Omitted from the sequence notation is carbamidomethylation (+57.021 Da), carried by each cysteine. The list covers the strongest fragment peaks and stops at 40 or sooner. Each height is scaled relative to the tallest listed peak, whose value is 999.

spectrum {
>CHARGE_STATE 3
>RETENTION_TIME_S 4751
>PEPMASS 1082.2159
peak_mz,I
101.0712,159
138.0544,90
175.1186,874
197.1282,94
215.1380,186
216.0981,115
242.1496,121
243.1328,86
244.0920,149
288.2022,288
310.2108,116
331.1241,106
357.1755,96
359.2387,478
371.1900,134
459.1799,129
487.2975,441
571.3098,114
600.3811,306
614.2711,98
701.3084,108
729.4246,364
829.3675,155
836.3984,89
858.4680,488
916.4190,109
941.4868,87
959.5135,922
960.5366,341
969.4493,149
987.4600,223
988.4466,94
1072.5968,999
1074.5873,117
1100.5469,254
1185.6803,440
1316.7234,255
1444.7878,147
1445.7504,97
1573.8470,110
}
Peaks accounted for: y1 at 175.12 | y2 at 288.20 | y3 at 359.24 | y4 at 487.30 | y5 at 600.38 | y6 at 729.42 | y7 at 858.47 | y8 at 959.51 | y9 at 1072.60 | y10 at 1185.68 | y11 at 1316.72 | y12 at 1444.79 | b2 at 215.14 | b5 at 571.31 | b8 at 916.42 | b9 at 987.46 | b10 at 1100.55 | b2-H2O at 197.13 | b3-H2O at 310.21 | b9-H2O at 969.45 | int SQ at 216.10 | int LQ at 242.15 | int LE at 243.13 | int QD at 244.09 | int SQD at 331.12 | int LQD at 357.18 | int QLE at 371.19 | int SQDQ at 459.18 | Imm-Q at 101.07
Assignment: LTLQDTEDALSQDQLEQMILTEELQAIR
Estimated probability: 99%
PTMs: none; Chemical formula: C137H230N36O52S; Calculated monoisotopic mass: 3243.6181 Da; Precursor error: +2.4 ppm; Matched intensity: 86%; Cleavages seen: 17 of 27; Organism: Homo sapiens; Observed mass: 3243.626 Da; Order not shown by the fragments: L1-T2, L3-D5, T6-D8, S11-E16

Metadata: The biological source of the sample is Homo sapiens. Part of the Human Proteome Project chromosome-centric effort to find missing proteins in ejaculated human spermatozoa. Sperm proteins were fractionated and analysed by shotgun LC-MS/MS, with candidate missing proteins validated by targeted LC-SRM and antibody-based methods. The sample: material: ejaculated spermatozoa. Proteins were subjected to digestion with trypsin. Method used for fragmentation: HCD.